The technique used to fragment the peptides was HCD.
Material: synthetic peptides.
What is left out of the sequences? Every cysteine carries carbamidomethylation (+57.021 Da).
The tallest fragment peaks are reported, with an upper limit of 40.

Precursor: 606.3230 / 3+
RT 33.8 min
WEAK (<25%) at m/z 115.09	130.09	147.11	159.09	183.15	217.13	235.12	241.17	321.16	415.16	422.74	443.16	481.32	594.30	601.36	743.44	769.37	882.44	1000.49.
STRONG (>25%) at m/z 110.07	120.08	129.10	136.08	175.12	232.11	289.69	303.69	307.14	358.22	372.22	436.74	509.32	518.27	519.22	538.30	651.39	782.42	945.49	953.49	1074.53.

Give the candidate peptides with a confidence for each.
GPRVVPHEYMLSIYR
P(correct): 99%

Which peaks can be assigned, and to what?
m/z 110.07: imm. H
m/z 136.08: imm. Y
m/z 175.12: y1
m/z 235.12: int. PH
m/z 303.69: b6(2+)
m/z 321.16: y2-NH3
m/z 372.22: b7(2+)
m/z 436.74: b8(2+)
m/z 481.32: a5
m/z 509.32: b5
m/z 518.27: b9(2+)
m/z 538.30: y4
m/z 651.39: y5
m/z 782.42: y6
m/z 945.49: y7
m/z 1074.53: y8

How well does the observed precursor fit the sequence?
We calculate m/z 606.3224, so the error is +1.0 ppm.

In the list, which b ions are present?
b5, b6, b7, b8 and b9.

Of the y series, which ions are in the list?
y1, y4, y5, y6, y7 and y8.